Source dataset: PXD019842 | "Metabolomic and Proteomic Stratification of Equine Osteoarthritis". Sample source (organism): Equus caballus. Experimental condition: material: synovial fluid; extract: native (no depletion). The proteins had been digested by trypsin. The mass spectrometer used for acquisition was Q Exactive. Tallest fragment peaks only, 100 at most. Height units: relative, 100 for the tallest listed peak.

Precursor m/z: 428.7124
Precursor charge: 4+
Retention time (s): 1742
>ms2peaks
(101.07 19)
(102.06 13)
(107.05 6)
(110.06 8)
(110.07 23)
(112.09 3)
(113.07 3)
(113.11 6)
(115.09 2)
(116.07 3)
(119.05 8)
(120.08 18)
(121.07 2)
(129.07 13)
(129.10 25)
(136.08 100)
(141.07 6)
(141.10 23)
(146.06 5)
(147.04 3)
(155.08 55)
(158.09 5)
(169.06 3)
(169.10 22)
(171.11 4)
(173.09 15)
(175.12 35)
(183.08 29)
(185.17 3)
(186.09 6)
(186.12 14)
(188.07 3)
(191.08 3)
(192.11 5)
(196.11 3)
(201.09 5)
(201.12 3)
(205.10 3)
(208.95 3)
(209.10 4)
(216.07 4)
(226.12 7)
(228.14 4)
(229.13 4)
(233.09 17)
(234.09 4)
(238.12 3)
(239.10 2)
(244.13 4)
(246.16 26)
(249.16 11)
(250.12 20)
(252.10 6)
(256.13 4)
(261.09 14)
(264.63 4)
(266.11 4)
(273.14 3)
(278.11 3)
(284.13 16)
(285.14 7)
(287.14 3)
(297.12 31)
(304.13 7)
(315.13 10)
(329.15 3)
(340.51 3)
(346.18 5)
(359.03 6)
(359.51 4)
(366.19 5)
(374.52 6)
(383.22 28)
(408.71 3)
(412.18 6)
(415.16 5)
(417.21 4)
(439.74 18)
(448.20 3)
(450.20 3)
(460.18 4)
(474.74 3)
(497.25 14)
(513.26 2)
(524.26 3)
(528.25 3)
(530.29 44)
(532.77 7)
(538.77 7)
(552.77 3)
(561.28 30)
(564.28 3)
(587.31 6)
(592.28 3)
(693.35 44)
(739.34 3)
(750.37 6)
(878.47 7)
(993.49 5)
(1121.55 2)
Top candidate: EANYIGADK(cam)YFHAR, moderate, 75%
Precursor neutral mass: 1710.820 Da
Peak assignments: internal-GA-CO = 101.07, a_1 = 102.06, immonium H = 110.07, immonium R-NH3 = 112.09, immonium F = 120.08, internal-GA = 129.07, immonium Y = 136.08, y_1-NH3 = 158.09, internal-IG = 171.11, a_2 = 173.09, y_1 = 175.12, b_2-H2O = 183.08, internal-AN = 186.09, y_3++ = 192.11, b_2 = 201.09, internal-HA = 209.10, y_2-NH3 = 229.13, y_2 = 246.16, internal-NY-CO = 250.12, internal-NY = 278.11, internal-FH = 285.14, a_3 = 287.14, b_3-H2O = 297.12, b_3 = 315.13, y_3-NH3 = 366.19, y_9+++ = 374.52, y_3 = 383.22, y_6++ = 439.74, internal-YFH = 448.20, b_4-H2O = 460.18, y_7++ = 497.25, y_4-NH3 = 513.26, y_4 = 530.29, y_8++ = 532.77, y_9-NH3++ = 552.77, y_9++ = 561.28, y_5 = 693.35, y_6 = 878.47, y_7 = 993.49, y_9 = 1121.55